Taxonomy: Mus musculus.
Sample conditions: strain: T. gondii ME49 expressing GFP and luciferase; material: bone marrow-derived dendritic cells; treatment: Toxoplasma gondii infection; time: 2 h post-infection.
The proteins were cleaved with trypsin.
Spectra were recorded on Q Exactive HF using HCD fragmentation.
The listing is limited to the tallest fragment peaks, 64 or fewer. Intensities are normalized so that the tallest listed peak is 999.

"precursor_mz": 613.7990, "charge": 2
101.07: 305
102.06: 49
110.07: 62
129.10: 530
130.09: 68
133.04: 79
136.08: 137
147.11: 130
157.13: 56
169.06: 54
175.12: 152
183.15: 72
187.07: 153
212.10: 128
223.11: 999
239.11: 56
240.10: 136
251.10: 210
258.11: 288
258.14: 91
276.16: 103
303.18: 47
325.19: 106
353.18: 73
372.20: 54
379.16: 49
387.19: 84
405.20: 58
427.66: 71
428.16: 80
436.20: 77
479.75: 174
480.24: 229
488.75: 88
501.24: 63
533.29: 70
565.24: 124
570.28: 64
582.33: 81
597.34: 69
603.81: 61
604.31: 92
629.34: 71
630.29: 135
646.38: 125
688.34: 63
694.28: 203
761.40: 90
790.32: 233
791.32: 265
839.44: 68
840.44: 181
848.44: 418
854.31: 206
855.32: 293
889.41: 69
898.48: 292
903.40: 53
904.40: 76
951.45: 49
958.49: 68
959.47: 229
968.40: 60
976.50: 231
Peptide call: SYQSDLKEEK
ID confidence: very high, 99%
Elemental formula: C52H83N13O21 | Calculated mass: 1225.5826 Da | Error: +0.7 ppm | Source protein: Nitric oxide synthase, inducible (Nos2, P29477) | Measured neutral mass: 1225.583 Da | Order not fixed by the main ion series: none
Peaks accounted for: imm(Q) = 101.07; imm(E) = 102.06; y1-H2O = 129.10; y1-NH3 = 130.09; imm(Y) = 136.08; y1 = 147.11; a2 = 223.11; b2 = 251.10; y2-H2O = 258.14; y2 = 276.16; y6-H2O^2+ = 372.20; b3 = 379.16; y3-H2O = 387.19; y3 = 405.20; y8-H2O^2+ = 479.75; y8-NH3^2+ = 480.24; y8^2+ = 488.75; y4 = 533.29; y9^2+ = 570.28; y5 = 646.38; y6 = 761.40; y7 = 848.44; b8 = 951.45; y8-H2O = 958.49; y8-NH3 = 959.47; y8 = 976.50
Likely also present: EGALC(+57.02)EENM(+15.99)R (2+), giving y1 = 175.12; b2 = 187.07; b3 = 258.11; y3 = 436.20; y4 = 565.24; y5 = 694.28; y6 = 854.31